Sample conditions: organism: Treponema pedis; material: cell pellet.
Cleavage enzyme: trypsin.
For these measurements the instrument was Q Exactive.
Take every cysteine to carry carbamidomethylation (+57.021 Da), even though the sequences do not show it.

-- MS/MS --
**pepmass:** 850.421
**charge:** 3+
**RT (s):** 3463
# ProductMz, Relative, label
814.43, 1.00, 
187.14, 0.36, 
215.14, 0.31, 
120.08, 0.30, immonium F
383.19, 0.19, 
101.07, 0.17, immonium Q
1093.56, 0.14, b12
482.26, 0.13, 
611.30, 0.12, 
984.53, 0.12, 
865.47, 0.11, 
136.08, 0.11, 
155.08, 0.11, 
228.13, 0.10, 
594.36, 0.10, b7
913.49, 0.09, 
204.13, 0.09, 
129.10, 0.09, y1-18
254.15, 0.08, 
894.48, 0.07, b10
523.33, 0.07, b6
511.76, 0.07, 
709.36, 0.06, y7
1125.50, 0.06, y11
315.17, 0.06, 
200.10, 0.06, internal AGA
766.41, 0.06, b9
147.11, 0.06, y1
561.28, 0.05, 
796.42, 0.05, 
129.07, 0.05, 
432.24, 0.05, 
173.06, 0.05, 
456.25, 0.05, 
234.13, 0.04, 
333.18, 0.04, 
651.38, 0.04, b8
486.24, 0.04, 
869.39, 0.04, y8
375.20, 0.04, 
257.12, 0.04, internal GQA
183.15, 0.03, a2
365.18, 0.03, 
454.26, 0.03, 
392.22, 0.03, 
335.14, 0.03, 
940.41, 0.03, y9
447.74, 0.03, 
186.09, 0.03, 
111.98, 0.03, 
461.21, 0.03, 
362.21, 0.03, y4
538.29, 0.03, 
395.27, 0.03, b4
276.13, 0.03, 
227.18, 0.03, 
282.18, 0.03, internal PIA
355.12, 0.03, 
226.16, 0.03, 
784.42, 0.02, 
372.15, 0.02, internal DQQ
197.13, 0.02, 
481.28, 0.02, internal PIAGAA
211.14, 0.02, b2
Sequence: IPIAGAAGDQQAALFGQACFEAGSAK
Reliability: 0.99
Formula: C111H173N31O36S; Calculated mass: 2548.2380 Da; Matched intensity: 28%; Bond coverage: 14 of 25; Stretches of unproven order: I1-P2, I3-A4, G5-A6, Q11-A12, A13-F15, G16-Q17, F20-A22, G23-A25
Apparently also in the isolation window: TLLNFQAVPGVEVEGK [z=2] - 204.13 is y2, 215.14 is b2, 333.18 is y3, 432.24 is y4, 814.43 is y8, 913.49 is y9